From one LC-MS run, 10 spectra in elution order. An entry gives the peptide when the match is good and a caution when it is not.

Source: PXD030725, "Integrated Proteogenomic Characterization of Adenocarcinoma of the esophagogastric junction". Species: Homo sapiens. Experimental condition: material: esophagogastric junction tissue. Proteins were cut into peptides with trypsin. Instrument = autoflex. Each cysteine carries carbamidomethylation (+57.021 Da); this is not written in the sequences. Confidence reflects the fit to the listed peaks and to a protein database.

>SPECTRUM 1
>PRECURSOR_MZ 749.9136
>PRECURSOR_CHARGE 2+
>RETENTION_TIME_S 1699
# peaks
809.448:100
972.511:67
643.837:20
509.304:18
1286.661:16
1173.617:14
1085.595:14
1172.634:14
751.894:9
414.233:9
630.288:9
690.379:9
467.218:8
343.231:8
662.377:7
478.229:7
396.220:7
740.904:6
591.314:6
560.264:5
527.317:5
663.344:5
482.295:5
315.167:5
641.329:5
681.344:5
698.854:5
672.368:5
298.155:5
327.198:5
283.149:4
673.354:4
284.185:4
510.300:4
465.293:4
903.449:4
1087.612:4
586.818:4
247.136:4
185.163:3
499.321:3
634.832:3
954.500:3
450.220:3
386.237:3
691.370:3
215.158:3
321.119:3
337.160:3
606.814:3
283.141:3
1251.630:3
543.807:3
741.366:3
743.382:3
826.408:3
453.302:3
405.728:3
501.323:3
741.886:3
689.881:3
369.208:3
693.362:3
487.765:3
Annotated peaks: 185.163 [a2], 315.167 [int(NSL)], 327.198 [b3], 343.231 [y3], 386.237 [a4], 396.220 [b4-H2O], 414.233 [b4], 478.229 [int(NSLY)], 499.321 [a5], 509.304 [b5-H2O], 527.317 [b5], 586.818 [y11^2], 634.832 [y12-H2O^2], 643.837 [y12^2], 672.368 [b6-H2O], 673.354 [b6-NH3], 690.379 [b6], 740.904 [parent-H2O^2], 809.448 [y8], 954.500 [y9-H2O], 972.511 [y9], 1085.595 [y10], 1172.634 [y11], 1286.661 [y12]
Rank 1: LVNSLYPD[-18.0106]GSKPVK
Posterior probability: 50%
Could also be: LVNSLYPDGS[-18.0106]KPVK (35%); another sequence or form (15%)
These differ only in where the modification sits.
Observed mass: 1497.813 Da

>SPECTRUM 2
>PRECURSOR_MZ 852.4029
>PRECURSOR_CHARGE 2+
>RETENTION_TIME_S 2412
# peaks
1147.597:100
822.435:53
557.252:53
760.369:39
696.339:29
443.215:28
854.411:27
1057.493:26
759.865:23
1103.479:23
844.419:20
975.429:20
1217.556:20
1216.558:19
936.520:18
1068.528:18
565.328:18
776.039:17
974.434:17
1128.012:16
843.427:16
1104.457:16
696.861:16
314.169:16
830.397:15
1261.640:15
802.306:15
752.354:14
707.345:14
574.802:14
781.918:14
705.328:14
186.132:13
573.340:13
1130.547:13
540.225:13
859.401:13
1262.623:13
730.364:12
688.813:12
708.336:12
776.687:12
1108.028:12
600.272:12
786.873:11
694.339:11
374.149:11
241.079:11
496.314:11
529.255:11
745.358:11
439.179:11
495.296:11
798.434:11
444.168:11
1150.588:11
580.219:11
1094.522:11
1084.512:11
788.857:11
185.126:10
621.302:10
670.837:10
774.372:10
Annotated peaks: 600.272 [y10-NH3^2], 707.345 [y12-NH3^2], 730.364 [b6], 745.358 [y6], 859.401 [y7], 974.434 [y8], 975.429 [y8 M+1], 1103.479 [y9], 1216.558 [y10], 1217.556 [b10-NH3]
Rank 1: WSTIIEN[+0.9840]NFQEGHK
Posterior probability: 60%
Could also be: another sequence or form (40%)
Observed mass: 1702.791 Da

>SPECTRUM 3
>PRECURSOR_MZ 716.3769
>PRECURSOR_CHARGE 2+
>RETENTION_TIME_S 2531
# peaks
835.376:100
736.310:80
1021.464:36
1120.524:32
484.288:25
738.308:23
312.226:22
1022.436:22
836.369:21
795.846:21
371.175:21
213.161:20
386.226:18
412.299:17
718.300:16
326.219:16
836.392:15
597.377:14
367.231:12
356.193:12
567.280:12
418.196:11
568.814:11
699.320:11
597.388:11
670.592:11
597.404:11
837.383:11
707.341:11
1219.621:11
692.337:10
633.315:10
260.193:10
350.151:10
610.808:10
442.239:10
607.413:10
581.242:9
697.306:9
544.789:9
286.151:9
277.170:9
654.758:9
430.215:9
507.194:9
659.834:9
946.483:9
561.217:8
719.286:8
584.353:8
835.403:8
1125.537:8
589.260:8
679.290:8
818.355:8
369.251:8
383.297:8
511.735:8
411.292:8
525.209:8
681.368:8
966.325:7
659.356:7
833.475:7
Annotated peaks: 213.161 [b2], 312.226 [b3], 350.151 [y3], 411.292 [b4], 418.196 [y8^2], 484.288 [int(VVVW)], 561.217 [y5-NH3], 597.377 [b5], 659.834 [y12^2], 679.290 [y6], 718.300 [y7-H2O], 719.286 [y7-NH3], 736.310 [y7], 818.355 [y8-NH3], 835.376 [y8], 1021.464 [y9], 1120.524 [y10]
Rank 1: IVVVWVGTNNHGH
Posterior probability: 99%
Observed mass: 1430.739 Da
Residues whose order the peaks leave open: T8-N10, H11-H13

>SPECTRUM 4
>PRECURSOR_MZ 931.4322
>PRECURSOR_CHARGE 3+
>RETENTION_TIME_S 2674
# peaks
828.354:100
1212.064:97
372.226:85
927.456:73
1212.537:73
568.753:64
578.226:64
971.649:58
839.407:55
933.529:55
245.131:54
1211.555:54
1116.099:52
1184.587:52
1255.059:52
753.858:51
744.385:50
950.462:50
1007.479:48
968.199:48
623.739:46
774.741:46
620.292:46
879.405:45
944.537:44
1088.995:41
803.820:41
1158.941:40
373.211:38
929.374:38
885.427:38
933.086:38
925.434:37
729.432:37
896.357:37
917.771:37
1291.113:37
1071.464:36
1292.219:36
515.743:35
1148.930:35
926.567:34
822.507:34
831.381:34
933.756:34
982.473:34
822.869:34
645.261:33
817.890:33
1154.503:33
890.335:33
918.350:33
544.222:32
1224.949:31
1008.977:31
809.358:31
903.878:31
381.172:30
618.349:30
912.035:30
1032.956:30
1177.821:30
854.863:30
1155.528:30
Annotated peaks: 372.226 [y4], 381.172 [b8-NH3^2], 645.261 [b14-H2O^2], 729.432 [y7], 803.820 [b17^2], 903.878 [b19^2], 925.434 [parent-H2O^3], 950.462 [y19^2], 1088.995 [b22^2], 1154.503 [b23^2], 1291.113 [y25^2]
Rank 1: GGPPGQFHDNAN[+0.9840]GGQNGTVQEIMIPAGK
Posterior probability: 20%
Could also be: GGPPGQFHDNANGGQN[+0.9840]GTVQEIMIPAGK (15%); another sequence or form (65%)
These differ only in where the modification sits.
Observed mass: 2791.275 Da

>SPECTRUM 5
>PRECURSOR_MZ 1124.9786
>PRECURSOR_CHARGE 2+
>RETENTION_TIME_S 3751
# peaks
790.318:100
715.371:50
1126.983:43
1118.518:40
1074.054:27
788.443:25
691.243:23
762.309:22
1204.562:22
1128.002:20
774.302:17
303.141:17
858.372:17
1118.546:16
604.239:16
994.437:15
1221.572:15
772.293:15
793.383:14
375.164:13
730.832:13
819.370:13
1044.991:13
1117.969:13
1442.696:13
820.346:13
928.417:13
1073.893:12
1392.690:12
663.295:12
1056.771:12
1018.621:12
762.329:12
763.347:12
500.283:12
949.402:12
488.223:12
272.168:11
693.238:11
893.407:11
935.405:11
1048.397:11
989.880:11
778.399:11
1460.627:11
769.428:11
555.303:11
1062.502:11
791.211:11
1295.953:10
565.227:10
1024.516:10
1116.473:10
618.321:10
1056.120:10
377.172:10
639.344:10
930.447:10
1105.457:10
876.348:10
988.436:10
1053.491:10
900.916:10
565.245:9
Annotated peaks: 303.141 [y2], 488.223 [y5], 691.243 [b5], 772.293 [b6-H2O], 790.318 [b6], 988.436 [y18^2], 1116.473 [parent-NH3^2]
Rank 1: WSCQEVPCPGTCSVLGGAHF
Posterior probability: 50%
Could also be: another sequence or form (50%)
Observed mass: 2247.943 Da

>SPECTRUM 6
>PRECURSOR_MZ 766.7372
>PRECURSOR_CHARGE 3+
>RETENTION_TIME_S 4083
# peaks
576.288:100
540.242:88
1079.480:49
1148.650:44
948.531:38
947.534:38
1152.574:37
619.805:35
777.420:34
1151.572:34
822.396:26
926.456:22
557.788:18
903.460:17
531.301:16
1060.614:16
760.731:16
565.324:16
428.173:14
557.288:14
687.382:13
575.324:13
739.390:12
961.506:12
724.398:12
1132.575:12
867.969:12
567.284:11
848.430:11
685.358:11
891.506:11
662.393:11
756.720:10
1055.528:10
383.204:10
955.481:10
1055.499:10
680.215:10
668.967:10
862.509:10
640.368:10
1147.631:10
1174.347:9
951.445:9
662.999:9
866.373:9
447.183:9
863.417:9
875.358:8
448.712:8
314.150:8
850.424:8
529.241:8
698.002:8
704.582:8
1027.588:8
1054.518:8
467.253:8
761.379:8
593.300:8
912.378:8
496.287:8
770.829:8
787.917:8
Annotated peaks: 383.204 [y3], 496.287 [y4], 565.324 [b11-H2O^2], 567.284 [y11-H2O^2], 576.288 [y11^2], 619.805 [y12^2], 662.393 [b6], 724.398 [y6], 760.731 [parent-H2O^3], 777.420 [b7], 787.917 [b16^2], 822.396 [y7-NH3], 926.456 [y8], 947.534 [b9], 948.531 [b9 M+1], 1054.518 [y10], 1055.528 [y10 M+1], 1060.614 [b10], 1147.631 [b11], 1151.572 [y11], 1152.574 [y11 M+1]
Rank 1: VHAILQDLGLSPGASDVELVQH
Posterior probability: 90%
Observed mass: 2297.190 Da
Residues whose order the peaks leave open: V1-Q6, L8-G9, G13-A14, S15-D16, V17-E18, V20-H22

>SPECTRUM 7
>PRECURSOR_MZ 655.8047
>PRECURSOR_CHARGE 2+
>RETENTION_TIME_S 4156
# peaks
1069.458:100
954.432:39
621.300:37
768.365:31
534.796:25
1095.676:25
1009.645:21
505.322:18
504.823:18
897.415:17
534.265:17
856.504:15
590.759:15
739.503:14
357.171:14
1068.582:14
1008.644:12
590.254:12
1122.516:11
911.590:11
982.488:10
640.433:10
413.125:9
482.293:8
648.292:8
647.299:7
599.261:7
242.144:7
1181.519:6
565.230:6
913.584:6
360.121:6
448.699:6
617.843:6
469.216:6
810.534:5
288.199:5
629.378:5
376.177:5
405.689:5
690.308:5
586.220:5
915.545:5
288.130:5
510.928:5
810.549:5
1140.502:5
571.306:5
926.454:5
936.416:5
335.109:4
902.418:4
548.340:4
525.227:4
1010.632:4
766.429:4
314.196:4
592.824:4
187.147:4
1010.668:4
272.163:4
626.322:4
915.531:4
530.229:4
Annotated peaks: 288.199 [y2], 357.171 [b3], 376.177 [y6-NH3^2], 469.216 [y8-NH3^2], 525.227 [b5-H2O], 534.265 [y4], 590.254 [y10-H2O^2], 590.759 [y10-NH3^2], 599.261 [y10^2], 621.300 [y5], 647.299 [parent-NH3^2], 690.308 [b6], 768.365 [y6], 897.415 [y7], 936.416 [y8-H2O], 954.432 [y8], 1069.458 [y9]
Rank 1: LQDGEFSMDLR
Posterior probability: 99%
Observed mass: 1309.595 Da
Residues whose order the peaks leave open: M8-D9, L10-R11

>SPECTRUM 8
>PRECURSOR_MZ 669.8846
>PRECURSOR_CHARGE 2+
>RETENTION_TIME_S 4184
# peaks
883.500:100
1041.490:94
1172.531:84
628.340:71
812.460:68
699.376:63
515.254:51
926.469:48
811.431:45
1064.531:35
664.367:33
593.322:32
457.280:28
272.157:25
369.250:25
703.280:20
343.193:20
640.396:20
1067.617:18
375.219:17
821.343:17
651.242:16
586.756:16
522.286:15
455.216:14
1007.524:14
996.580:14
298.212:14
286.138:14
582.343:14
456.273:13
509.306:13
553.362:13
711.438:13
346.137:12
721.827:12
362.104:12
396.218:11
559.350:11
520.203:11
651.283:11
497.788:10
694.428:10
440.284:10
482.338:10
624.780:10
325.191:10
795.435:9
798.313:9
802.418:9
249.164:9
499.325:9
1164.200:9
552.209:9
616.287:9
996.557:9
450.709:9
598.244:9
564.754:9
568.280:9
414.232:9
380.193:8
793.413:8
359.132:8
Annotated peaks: 272.157 [b3], 298.212 [int(LAL)], 343.193 [b4], 369.250 [int(ALAL)], 456.273 [b5], 509.306 [b6-H2O], 515.254 [y5], 582.343 [y12-NH3^2], 628.340 [y6], 640.396 [b7], 699.376 [y7], 711.438 [b8], 795.435 [y8-NH3], 812.460 [y8], 883.500 [y9], 996.580 [y10], 1067.617 [y11]
Rank 1: SALALALALPADGR
Posterior probability: 99%
Observed mass: 1337.755 Da
Residues whose order the peaks leave open: S1-L3, P10-R14

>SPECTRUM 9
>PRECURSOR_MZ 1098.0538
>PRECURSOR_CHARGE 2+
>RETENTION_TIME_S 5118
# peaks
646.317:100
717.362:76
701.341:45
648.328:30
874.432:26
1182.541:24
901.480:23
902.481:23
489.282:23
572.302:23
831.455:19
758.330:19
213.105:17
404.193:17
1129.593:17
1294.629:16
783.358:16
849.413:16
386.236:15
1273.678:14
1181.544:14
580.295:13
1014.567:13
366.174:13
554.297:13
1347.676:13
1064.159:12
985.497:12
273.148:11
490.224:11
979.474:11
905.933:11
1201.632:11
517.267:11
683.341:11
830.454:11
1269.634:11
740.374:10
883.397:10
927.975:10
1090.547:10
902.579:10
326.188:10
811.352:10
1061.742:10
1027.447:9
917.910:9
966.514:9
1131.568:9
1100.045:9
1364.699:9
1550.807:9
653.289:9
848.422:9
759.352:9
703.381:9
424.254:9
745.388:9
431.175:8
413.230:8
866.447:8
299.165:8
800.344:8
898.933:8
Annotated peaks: 554.297 [b7-H2O], 572.302 [b7], 646.317 [y6], 683.341 [b8-H2O], 701.341 [b8], 717.362 [y7], 830.454 [y8], 848.422 [b9], 901.480 [y9], 902.481 [y9 M+1], 1014.567 [y10], 1129.593 [y11], 1181.544 [b12], 1294.629 [b13], 1347.676 [y13]
Rank 1: LAASASAEFFADIALAPMEAAK
Posterior probability: 90%
Observed mass: 2194.093 Da
Residues whose order the peaks leave open: L1-A7, F10-A11, P17-K22

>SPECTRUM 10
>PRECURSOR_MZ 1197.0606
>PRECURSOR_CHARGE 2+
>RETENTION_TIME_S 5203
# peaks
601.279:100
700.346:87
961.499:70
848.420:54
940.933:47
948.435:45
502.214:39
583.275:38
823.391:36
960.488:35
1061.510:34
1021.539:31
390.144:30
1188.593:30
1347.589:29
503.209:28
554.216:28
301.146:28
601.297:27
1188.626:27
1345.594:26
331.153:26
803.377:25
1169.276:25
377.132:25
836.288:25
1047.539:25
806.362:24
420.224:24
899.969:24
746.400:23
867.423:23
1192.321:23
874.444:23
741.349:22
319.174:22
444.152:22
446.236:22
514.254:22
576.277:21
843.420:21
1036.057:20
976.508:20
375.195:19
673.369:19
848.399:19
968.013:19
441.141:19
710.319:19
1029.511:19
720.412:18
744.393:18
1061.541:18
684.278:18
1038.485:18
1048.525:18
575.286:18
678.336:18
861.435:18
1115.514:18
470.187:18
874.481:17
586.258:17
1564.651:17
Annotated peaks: 301.146 [y3-NH3], 446.236 [y4], 502.214 [b5], 575.286 [y5], 583.275 [b6-H2O], 601.279 [b6], 700.346 [b7], 806.362 [y7-NH3], 823.391 [y7], 960.488 [b9], 961.499 [b9 M+1], 1029.511 [b10-H2O], 1038.485 [y9], 1047.539 [b10], 1345.594 [y11]
Rank 1: SDADLVVFLSCFSQFTEQGNK isolated at M+1
Posterior probability: 85%
Could also be: another sequence or form (15%)
Observed mass: 2392.107 Da (M+1 peak)
Residues whose order the peaks leave open: S1-L5, F8-L9, C11-F12, S13-Q14, F15-T16, Q18-K21